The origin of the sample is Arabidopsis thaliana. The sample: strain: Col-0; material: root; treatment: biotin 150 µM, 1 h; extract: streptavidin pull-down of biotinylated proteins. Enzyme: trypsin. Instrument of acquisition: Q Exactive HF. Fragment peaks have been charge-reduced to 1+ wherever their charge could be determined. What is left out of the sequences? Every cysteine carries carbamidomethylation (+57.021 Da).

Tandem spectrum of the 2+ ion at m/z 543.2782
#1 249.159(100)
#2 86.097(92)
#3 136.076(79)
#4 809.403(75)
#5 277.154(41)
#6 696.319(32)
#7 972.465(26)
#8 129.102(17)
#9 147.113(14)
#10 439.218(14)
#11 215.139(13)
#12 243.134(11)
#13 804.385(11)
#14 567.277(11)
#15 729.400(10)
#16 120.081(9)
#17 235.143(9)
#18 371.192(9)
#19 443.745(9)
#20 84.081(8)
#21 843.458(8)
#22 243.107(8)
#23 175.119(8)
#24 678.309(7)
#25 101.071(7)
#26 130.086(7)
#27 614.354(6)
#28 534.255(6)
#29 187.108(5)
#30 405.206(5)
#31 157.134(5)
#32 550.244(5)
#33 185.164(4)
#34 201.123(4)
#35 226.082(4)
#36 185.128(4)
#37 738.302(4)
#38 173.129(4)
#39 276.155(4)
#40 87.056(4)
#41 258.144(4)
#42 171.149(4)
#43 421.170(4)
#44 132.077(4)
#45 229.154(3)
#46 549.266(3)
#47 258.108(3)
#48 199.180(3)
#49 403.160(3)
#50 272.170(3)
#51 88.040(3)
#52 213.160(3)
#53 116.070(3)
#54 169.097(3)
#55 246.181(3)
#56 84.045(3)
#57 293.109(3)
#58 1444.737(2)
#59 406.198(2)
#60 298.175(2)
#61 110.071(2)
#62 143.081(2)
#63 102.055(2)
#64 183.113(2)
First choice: LYIEQYEK
Assignment confidence: firm
Alternative assignments: nothing close
PTMs: none | Elemental formula: C51H76N10O16 | Theoretical neutral mass: 1084.5441 Da | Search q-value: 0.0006 | Precursor neutral mass: 1084.542 Da | Residues the ladder does not order: none
Labelled peaks: imm(E-H2O) 84.05 | imm(K-NH3) 84.08 | imm(L/I) 86.10 | imm(Q) 101.07 | imm(E) 102.06 | y_1-H2O 129.10 | y_1-NH3 130.09 | imm(Y) 136.08 | y_1 147.11 | int IE-CO 215.14 | int IE 243.13 | a_2 249.16 | int EQ 258.11 | y_2-H2O 258.14 | y_2 276.16 | b_2 277.15 | int IEQ 371.19 | int EQY-H2O 403.16 | y_6++ 405.21 | int YIE 406.20 | int EQY 421.17 | y_3 439.22 | int YIEQ 534.26 | y_4-H2O 549.27 | y_4 567.28 | y_5-H2O 678.31 | y_5 696.32 | y_6 809.40 | y_7 972.47